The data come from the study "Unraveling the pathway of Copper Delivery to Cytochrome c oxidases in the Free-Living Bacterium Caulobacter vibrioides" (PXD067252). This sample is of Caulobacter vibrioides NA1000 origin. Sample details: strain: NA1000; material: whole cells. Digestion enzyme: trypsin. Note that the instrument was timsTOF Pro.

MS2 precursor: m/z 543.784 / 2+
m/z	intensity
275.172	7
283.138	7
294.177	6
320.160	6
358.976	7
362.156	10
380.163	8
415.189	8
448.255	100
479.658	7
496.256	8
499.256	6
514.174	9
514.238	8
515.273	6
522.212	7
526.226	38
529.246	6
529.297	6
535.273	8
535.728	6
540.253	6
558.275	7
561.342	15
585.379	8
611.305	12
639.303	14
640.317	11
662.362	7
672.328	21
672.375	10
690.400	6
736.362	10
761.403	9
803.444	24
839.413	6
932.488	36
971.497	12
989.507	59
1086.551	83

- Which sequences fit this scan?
  PGEGGQLPGFK - 99%

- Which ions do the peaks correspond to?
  [(294.177, "y(2)"), (448.255, "y(4)"), (561.342, "y(5)"), (803.444, "y(8)"), (932.488, "y(9)"), (989.507, "y(10)"), (526.226, "b(6)"), (639.303, "b(7)"), (736.362, "b(8)"), (672.375, "y(6)-NH3"), (971.497, "y(10)-H2O"), (380.163, "b(5)-H2O"), (535.273, "precursor-NH3++"), (1086.551, "precursor")]